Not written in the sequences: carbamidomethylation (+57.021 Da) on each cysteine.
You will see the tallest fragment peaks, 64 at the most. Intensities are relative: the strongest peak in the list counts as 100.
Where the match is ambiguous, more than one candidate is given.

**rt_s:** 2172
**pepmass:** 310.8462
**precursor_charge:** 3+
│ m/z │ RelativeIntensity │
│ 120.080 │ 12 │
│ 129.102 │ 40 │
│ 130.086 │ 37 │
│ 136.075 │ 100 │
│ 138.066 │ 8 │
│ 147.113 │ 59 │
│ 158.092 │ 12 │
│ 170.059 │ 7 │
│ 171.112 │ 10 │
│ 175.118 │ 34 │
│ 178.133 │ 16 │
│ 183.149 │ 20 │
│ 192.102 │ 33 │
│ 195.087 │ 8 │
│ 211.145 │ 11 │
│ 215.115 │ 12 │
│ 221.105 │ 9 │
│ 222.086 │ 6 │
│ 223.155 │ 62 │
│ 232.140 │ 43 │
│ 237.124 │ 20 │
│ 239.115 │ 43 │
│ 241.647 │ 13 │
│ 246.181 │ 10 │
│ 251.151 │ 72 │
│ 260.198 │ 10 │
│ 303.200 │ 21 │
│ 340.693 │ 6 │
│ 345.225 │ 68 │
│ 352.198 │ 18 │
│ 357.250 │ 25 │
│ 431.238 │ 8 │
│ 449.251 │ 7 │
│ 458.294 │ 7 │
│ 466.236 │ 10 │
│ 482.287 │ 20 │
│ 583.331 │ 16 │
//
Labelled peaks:
m/z 175.118: y1
m/z 232.140: y2
m/z 345.225: y3
m/z 482.287: y4
m/z 241.647: y4++
m/z 583.331: y5
m/z 340.693: y6++
m/z 251.151: b2
m/z 449.251: b4
m/z 158.092: y1-NH3
m/z 215.115: y2-NH3
m/z 431.238: b4-H2O
m/z 223.155: a2
m/z 171.112: int IG
m/z 183.149: int LP-CO
m/z 211.145: int LP
m/z 221.105: int TH-H2O
m/z 239.115: int TH
m/z 352.198: int THI
Top candidate: HLPTHIGR - 99%
PTMs: none | Molecular formula: C41H67N15O10 | Theoretical neutral mass: 929.5195 Da | Precursor error: -3.0 ppm | Source protein: Ribosomal L1 domain-containing protein 1 (Rsl1d1, Q7TQ86) | Location: 133-140 | Order taken from the database: H1-L2

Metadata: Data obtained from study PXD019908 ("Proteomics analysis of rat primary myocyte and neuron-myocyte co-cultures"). The sample was prepared from Rattus norvegicus. The study asks how sympathetic neurons affect cardiomyocyte network dynamics and conduction, using neonatal rat cardiomyocyte monocultures and sympathetic stellate neuron–cardiomyocyte co-cultures. Label-free proteomics compared co-cultures with myocyte monocultures. Only the co-culture runs are in this set. Proteins were digested with trypsin. Which instrument? Q Exactive.